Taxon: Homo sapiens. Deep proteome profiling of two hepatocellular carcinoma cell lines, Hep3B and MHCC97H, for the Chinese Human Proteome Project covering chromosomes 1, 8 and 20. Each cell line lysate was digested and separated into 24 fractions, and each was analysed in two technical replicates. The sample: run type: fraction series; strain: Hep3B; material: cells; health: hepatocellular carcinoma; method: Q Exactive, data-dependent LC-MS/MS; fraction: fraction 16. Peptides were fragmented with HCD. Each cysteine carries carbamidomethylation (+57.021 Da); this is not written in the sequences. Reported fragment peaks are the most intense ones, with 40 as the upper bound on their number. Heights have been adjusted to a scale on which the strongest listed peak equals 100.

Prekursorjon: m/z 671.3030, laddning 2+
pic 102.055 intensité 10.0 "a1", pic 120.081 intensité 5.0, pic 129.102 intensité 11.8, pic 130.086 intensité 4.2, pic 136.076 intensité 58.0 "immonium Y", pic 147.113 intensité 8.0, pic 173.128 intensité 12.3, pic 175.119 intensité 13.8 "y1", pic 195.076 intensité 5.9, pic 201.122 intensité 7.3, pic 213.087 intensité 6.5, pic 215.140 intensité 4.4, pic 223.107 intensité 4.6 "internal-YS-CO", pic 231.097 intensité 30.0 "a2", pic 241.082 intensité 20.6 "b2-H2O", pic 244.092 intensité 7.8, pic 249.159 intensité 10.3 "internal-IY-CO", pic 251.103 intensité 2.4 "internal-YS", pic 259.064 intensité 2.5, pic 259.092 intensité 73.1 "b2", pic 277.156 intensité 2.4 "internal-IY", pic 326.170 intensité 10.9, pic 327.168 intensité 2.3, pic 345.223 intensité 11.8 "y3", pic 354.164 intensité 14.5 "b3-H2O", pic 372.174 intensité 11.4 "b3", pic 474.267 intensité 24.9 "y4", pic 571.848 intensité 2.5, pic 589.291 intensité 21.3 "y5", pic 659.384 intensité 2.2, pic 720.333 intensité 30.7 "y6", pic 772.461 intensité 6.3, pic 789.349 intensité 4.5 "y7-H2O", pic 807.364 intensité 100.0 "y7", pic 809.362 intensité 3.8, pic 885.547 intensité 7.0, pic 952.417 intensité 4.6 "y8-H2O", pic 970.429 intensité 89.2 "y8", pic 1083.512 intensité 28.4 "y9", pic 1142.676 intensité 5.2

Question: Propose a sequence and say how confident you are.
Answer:
1) EEIYSMDEGIR [almost certain]

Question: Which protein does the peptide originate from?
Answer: Importin-9 (IPO9, Q96P70), residues 886 to 896.

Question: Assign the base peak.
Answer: m/z 807.364 = y7; the last 7 residues (SMDEGIR), charge 1+.

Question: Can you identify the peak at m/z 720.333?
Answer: The ion y6 gives the peak at m/z 720.333; it corresponds to the last 6 residues (MDEGIR), charge 1+.